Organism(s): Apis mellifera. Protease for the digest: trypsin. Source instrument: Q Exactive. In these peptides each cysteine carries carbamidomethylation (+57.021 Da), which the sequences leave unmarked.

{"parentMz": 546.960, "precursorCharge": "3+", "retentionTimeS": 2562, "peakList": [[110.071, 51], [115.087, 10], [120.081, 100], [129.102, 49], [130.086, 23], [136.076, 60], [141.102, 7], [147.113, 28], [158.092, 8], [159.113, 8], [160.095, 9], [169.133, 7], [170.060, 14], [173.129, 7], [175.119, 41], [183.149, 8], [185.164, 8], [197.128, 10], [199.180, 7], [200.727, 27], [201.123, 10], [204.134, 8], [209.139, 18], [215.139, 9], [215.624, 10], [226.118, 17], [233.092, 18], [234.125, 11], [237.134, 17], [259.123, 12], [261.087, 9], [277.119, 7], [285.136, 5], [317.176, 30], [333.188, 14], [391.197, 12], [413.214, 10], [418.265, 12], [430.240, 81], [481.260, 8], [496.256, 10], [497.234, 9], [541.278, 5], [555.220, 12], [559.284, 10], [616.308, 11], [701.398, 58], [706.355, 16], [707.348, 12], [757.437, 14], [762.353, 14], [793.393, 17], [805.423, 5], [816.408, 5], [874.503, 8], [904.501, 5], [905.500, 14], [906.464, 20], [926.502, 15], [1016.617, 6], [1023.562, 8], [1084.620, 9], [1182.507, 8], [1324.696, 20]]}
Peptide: FKDPQPPQPWTGIK
Certainty: almost certain, 99%
Other candidates: none close
PTMs: none | Molecular formula: C78H115N19O20 | Calculated monoisotopic mass: 1637.8566 Da | Matched intensity: 33% | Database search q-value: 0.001 | Measured neutral mass: 1637.858 Da
Ion assignments: 147.113 is y1, 159.113 is y3^2, 418.265 is y4, 701.398 is y6, 926.502 is y8, 1023.562 is y9, 391.197 is b3, 616.308 is b5, 129.102 is y1-H2O, 130.086 is y1-NH3, 201.123 is y4-NH3^2, 793.393 is b7-NH3, 541.278 is precursor-NH3^3, 707.348 is PPQPWT internal, 120.081 is imm. F